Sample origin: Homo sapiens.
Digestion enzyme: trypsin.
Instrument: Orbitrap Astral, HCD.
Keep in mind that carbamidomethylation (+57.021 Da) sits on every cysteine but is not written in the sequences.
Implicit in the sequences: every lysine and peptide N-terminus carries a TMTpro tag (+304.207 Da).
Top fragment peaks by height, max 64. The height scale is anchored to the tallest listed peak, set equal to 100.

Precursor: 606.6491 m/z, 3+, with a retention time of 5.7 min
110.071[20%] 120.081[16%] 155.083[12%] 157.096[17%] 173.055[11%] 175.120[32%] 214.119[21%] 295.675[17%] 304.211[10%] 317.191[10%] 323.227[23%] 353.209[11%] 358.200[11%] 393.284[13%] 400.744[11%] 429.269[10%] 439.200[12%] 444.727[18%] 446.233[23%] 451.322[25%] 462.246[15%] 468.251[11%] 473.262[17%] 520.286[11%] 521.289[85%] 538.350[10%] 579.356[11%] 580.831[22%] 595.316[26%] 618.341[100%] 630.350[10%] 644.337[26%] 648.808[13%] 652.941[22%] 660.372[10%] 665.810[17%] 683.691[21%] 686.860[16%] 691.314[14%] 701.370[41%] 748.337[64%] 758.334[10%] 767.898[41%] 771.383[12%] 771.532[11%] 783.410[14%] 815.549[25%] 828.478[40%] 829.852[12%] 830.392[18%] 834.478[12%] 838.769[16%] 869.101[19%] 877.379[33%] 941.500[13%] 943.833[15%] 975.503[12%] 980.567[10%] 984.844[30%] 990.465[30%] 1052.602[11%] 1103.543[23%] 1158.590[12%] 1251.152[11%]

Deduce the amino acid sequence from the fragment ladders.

The precursor's neutral mass is 1816.925 Da, given m/z 606.6491 and charge 3+.

y ions in order from the C-terminus, measured from water plus a proton (19.018):
y1 175.120: +156.102 = R
y3 317.191: +142.071 = a gap consistent with A + A
y4 446.233: +129.042 = E
y6 691.314: +245.081 = possibly M + N
y7 748.337: +57.023 = G
y8 877.379: +129.042 = E
y9 990.465: +113.086 = L/I
y10 1103.543: +113.078 = L/I
From: last y ion; to: whole peptide (MH+); difference: 714.39 = an unassigned stretch

b-ion series, N-terminus onward, starting at 1.007 (a proton):
b2 521.289: +520.282 = possibly D + T, or E + S, after taking off the terminal +304.21
b3 618.341: +97.052 = P
b5 828.478: +210.137 = possibly L/I + P

Joining the ladders at b 618.341 and y 1103.543: 97.06 = P

What the steps support is [520.282 Da]PPLLEG[245.081 Da]E[142.071 Da]R; they leave the rest open. Leu and Ile weigh the same, so both are written L.

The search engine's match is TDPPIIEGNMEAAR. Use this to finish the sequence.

- (tmtpro)-TD: calculated 520.282, observed 520.282
- NM: calculated 245.083, observed 245.081
- AA: calculated 142.074, observed 142.071
Whole peptide: calculated 1816.931 Da, measured 1816.925.

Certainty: 99%
Peak assignments: {"b3": 618.341, "b2": 521.289, "y7": 748.337, "b5": 828.478, "y8": 877.379, "y1": 175.120, "y9": 990.465, "y10": 1103.543, "y4": 446.233, "y6": 691.314, "y8²⁺": 439.200, "b7-H2O": 1052.602, "y3": 317.191}